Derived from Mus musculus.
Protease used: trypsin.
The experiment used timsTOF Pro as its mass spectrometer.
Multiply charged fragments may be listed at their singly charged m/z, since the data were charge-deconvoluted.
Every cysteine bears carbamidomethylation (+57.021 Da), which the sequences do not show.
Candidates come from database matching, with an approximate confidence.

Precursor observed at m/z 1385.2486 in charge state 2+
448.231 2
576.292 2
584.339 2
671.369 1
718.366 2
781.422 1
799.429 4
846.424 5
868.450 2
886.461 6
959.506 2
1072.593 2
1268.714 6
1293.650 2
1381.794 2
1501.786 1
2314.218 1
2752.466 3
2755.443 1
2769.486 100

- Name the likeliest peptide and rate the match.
  IAASLQSQSPEYLLPVLIQAAQLCR - firm, 99%

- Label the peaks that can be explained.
  y3	448.23
y4	576.29
y6	718.37
y7	846.42
y8	959.51
y9	1072.59
y11	1268.71
y12	1381.79
y20	2314.22
b6	584.34
b7	671.37
b8	799.43
b9	886.46
b14	1501.79
b8-H2O	781.42
b9-H2O	868.45
precursor	2769.49